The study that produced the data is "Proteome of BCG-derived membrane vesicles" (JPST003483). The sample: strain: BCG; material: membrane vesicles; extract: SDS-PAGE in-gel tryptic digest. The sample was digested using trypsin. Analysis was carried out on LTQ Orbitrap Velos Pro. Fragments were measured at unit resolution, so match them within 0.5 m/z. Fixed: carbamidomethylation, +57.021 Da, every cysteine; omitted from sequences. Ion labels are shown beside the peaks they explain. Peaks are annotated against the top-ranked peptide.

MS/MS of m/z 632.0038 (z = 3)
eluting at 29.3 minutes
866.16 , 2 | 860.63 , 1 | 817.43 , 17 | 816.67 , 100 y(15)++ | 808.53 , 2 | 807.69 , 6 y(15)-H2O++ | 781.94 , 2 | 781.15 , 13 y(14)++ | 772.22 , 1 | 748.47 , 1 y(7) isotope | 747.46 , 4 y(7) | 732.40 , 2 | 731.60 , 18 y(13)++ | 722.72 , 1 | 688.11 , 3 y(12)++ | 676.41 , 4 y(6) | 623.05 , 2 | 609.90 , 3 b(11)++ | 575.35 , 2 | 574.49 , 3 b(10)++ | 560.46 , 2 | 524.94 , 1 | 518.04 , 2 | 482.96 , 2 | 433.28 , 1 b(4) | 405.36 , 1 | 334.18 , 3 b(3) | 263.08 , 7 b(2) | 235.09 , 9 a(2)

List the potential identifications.
* YVAVSDRDQLATELVSK | confident